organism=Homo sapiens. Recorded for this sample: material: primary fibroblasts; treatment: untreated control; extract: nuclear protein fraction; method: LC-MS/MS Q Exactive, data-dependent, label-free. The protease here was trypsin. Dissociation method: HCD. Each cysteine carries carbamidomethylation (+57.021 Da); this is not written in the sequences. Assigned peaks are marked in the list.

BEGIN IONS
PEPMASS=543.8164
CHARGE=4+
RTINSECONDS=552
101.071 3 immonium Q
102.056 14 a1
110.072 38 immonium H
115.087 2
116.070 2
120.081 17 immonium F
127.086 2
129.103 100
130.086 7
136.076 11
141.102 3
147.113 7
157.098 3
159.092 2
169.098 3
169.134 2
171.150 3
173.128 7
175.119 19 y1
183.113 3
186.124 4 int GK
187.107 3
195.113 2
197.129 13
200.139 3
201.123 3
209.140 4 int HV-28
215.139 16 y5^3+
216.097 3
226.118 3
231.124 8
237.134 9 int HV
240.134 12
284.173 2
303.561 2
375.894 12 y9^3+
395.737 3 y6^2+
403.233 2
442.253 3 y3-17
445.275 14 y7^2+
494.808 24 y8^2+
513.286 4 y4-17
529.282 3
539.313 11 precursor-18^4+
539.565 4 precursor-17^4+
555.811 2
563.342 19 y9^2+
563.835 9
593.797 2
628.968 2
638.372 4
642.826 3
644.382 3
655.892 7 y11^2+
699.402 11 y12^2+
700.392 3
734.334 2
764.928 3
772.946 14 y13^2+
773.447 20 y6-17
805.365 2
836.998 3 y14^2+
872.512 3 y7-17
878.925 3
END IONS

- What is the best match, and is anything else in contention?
  ELEKKFSGKHVVFIAQRR [0.99]